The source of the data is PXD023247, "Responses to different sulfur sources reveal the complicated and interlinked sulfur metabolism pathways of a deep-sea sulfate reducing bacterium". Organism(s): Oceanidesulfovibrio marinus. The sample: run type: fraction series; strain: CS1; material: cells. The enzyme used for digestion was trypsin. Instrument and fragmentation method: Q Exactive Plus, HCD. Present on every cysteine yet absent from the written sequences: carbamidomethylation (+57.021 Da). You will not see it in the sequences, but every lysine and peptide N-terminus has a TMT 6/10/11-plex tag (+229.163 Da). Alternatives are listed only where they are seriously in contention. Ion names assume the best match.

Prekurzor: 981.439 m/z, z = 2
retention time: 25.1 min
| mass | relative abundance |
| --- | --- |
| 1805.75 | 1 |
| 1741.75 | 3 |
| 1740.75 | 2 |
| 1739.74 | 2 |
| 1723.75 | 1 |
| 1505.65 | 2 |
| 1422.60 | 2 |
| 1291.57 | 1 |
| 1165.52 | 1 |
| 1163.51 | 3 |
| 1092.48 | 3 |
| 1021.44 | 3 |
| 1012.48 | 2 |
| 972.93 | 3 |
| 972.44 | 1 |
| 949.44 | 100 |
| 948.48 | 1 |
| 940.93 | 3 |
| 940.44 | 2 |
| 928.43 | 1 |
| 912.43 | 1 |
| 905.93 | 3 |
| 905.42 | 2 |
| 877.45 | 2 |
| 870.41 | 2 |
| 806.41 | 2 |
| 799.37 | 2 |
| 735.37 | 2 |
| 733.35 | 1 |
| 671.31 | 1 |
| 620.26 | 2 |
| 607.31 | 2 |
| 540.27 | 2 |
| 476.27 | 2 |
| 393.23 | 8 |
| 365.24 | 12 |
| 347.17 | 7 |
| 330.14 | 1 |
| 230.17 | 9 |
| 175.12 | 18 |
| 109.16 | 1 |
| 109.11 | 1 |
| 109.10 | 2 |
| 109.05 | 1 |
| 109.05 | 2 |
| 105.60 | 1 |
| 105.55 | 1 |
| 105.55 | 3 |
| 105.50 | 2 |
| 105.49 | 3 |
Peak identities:
y1 +R 175.12
y3 +GD 347.17
y6 +GSE 620.26
y7 +I 733.35
y10 +AGC 1021.44
y11 +A 1092.48
y12 +A 1163.51
y13 +Q 1291.57
y14 +M 1422.60
b1 +Y 393.23
b2 +M(+15.99) 540.27
b3 +M 671.31
b4 +Q 799.37
b5 +A 870.41
b7 +AA 1012.48
y3-NH3 330.14
y15-CH4SO 1505.65
b2-CH4SO 476.27
b3-CH4SO 607.31
b4-CH4SO 735.37
b5-CH4SO 806.41
b6-CH4SO 877.45
b7-CH4SO 948.48
b15-CH4SO 1723.75
a1 365.24
precursor-CH4SO++ 949.44
precursor-NH3++ 972.93
whole tag 230.17
Potential peptides:
1. YM(+15.99)MQAAAGCIGSEGDR 99%
Molecular formula: C76[13C]4H129N22[15N]O28S3
Backbone bonds with an ion: 11 of 15
Protein: glutamate synthase (NADPH) (DQK91_01380, A0A6P1ZLD3)
Organism: Oceanidesulfovibrio marinus
Neutral mass: 1960.863 Da